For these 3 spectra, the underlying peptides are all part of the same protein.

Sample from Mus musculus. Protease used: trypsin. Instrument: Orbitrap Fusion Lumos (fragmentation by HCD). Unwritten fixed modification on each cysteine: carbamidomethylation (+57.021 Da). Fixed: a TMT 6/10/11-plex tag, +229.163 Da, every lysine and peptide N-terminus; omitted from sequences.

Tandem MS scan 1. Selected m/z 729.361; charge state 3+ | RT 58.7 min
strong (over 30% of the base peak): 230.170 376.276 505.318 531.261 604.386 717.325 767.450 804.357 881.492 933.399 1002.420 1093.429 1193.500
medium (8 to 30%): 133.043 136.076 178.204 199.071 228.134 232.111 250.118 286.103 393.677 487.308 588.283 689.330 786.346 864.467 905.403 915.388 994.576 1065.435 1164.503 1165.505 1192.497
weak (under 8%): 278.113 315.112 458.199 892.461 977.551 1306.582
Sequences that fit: {"GEDGESECVINYVEK": 0.99}
Ion assignments: 376.28 = y1 | 505.32 = y2 | 604.39 = y3 | 767.45 = y4 | 881.49 = y5 | 994.58 = y6 | 531.26 = b3 | 588.28 = b4 | 717.33 = b5 | 804.36 = b6 | 933.40 = b7 | 1093.43 = b8 | 1192.50 = b9 | 487.31 = y2-H2O | 864.47 = y5-NH3 | 977.55 = y6-NH3 | 786.35 = b6-H2O | 915.39 = b7-H2O | 689.33 = a5 | 905.40 = a7 | 1065.44 = a8 | 1164.50 = a9 | 228.13 = internal IN | 250.12 = internal NY-CO | 278.11 = internal NY | 133.04 = Imm-C(cam) | 136.08 = Imm-Y | 230.17 = tag ion | 1165.51 = a9 M+1 | 1193.50 = b9 M+1

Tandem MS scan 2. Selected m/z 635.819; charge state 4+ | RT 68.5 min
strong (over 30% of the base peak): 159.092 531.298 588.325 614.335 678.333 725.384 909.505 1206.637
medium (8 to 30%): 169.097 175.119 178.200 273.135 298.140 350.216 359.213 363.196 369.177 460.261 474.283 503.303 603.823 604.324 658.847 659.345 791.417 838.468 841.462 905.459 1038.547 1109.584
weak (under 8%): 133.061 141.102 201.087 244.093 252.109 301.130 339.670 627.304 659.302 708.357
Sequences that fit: {"ETAM(ox)INWDQPAEAIHNWIR": 0.99}
Ion assignments: 175.12 = y1 | 474.28 = y3 | 588.33 = y4 | 725.38 = y5 | 363.20 = y5^2 | 838.47 = y6 | 909.51 = y7 | 1038.55 = y8 | 1109.58 = y9 | 1206.64 = y10 | 603.82 = y10^2 | 359.21 = b1 | 460.26 = b2 | 531.30 = b3 | 678.33 = b4 | 791.42 = b5 | 905.46 = b6 | 708.36 = y5-NH3 | 658.85 = y11-H2O^2 | 659.35 = y11-NH3^2 | 614.34 = b4-CH4SO | 841.46 = b6-CH4SO | 503.30 = a3 | 141.10 = internal PA-CO | 169.10 = internal PA | 201.09 = internal AE | 244.09 = internal DQ | 252.11 = internal HN | 273.14 = internal NW-CO | 298.14 = internal PAE | 301.13 = internal NW | 369.18 = internal PAEA | 159.09 = Imm-W | 604.32 = y10^2 M+1

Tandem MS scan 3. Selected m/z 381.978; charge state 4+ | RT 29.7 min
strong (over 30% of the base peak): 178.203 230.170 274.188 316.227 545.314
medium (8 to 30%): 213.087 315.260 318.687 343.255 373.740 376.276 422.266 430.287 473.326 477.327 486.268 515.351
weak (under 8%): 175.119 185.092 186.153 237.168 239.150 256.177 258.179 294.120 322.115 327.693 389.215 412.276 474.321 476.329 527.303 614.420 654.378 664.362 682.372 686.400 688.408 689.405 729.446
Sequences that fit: {"LSDHPDVRK": 0.99}
Ion assignments: 376.28 = y1 | 316.23 = y3^2 | 373.74 = y4^2 | 422.27 = y5^2 | 343.26 = b1 | 430.29 = b2 | 545.31 = b3 | 682.37 = b4 | 515.35 = y2-NH3 | 258.18 = y2-NH3^2 | 614.42 = y3-NH3 | 729.45 = y4-NH3 | 412.28 = b2-H2O | 527.30 = b3-H2O | 664.36 = b4-H2O | 315.26 = a1 | 654.38 = a4 | 185.09 = internal PD-CO | 213.09 = internal PD | 256.18 = internal VR | 230.17 = tag ion

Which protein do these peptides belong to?
Cytosolic 10-formyltetrahydrofolate dehydrogenase (Aldh1l1, Q8R0Y6).

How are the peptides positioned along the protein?
ETAMINWDQPAEAIHNWIR (207-225), GEDGESECVINYVEK (397-411), LSDHPDVRK (637-645).

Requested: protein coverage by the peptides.
That is 43 of 902 residues, so 5%.